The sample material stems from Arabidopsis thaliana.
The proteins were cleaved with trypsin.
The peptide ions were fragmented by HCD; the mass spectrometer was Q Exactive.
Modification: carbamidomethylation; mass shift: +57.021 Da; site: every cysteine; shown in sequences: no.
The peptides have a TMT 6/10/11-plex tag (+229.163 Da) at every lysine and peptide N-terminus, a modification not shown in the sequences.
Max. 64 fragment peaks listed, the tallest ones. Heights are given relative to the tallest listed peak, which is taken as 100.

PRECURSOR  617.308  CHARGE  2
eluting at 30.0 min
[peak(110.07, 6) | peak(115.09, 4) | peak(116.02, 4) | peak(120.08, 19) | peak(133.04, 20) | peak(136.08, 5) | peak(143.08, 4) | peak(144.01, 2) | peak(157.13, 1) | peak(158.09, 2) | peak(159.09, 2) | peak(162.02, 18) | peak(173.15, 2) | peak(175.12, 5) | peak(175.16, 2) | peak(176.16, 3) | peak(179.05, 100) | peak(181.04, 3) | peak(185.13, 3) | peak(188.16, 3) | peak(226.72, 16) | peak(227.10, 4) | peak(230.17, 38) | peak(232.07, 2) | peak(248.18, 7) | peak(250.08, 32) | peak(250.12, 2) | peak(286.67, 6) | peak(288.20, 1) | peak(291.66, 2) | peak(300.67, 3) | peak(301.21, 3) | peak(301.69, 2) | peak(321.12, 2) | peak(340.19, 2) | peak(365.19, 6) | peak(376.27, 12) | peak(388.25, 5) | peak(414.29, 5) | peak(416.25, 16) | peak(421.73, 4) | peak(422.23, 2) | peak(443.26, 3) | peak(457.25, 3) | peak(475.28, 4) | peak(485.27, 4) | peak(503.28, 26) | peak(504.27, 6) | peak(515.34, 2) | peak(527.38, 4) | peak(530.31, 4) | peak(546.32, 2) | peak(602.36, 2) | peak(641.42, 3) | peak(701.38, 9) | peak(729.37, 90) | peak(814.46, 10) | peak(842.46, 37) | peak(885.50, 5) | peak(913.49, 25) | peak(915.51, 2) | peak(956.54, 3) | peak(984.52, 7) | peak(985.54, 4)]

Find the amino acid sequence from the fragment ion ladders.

The precursor appears at m/z 617.308 with charge 2+; its neutral mass is 1232.601 Da.

Start at 19.018 (water plus a proton) and follow the y series from the C-terminus:
y1 179.05: +160.03 = C(+57.02)
y2 250.08: +71.03 = A
y3 321.12: +71.04 = A
Last y ion to MH+: 912.49 = residues left unassigned

Take a proton (1.007) as the start and read the b series from the N-terminus:
b1 416.25: +415.24 = W with the terminal +229.16
b2 503.28: +87.03 = S
b4 729.37: +226.09 = a mass that would fit E + P
b5 842.46: +113.09 = L/I
b6 913.49: +71.03 = A
b7 984.52: +71.03 = A
Between the last b ion and the whole peptide (MH+ - H2O): 231.08 = a mass that would fit A + C(+57.02)

Putting the steps together: WS{226.09}LAAAC. This is not a full sequence. Read L as L or I.

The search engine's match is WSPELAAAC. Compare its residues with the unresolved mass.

Gap 226.09 -> PE (226.095)
Total: 1232.606 Da calculated, 1232.601 Da from the precursor.

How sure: firm
Peak identities:
115.09  AA-CO internal
133.04  imm. C(cam)
143.08  AA internal
157.13  LA-CO internal
159.09  imm. W
179.05  y1
185.13  LA internal
227.10  PE internal
230.17  intact tag
232.07  y2-H2O
250.08  y2
321.12  y3
340.19  PEL internal
388.25  a1
416.25  b1
475.28  a2
485.27  b2-H2O
503.28  b2
701.38  a4
729.37  b4
814.46  a5
842.46  b5
885.50  a6
913.49  b6
956.54  a7
984.52  b7
985.54  b7 iso1